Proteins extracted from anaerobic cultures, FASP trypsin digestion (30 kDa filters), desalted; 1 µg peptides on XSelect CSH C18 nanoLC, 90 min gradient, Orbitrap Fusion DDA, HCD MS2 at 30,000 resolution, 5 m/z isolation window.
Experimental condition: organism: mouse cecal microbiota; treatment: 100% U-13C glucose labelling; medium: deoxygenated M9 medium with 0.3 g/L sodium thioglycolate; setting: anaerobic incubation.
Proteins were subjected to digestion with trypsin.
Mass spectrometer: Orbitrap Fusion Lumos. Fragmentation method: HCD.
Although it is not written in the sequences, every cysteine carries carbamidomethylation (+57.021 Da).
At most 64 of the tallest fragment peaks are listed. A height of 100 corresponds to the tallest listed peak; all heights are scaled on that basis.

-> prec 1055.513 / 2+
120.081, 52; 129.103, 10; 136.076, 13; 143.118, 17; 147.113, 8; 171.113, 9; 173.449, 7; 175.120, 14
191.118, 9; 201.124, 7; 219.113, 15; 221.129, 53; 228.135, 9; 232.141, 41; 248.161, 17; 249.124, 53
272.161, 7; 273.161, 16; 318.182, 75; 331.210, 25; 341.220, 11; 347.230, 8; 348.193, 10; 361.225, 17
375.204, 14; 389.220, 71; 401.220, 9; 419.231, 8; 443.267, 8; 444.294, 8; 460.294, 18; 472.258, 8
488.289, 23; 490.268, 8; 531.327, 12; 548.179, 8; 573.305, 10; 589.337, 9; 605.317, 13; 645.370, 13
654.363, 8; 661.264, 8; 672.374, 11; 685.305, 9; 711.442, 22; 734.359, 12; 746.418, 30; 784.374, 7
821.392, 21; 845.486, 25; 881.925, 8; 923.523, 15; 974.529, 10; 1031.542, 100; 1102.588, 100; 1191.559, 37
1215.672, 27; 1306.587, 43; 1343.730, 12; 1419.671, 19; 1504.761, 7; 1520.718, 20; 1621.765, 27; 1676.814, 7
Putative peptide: TFVSN[Deamidated]GCQIAGEVTNSIVGR
Chance of being right: 98%
Formula: C88H144N26O32S
Bond coverage: 15 of 19
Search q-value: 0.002
Order not fixed by the main ion series: T1-F2, S4-C7
Marked peaks: 120.081 = imm. F; 175.120 = y1; 201.124 = internal-VT; 221.129 = a2; 232.141 = y2; 249.124 = b2; 331.210 = y3; 348.193 = b3; 444.294 = y4; 531.327 = y5; 645.370 = y6; 672.374 = y13 2+; 746.418 = y7; 845.486 = y8; 881.925 = y17 2+; 974.529 = y9; 1031.542 = y10; 1102.588 = y11; 1215.672 = y12; 1343.730 = y13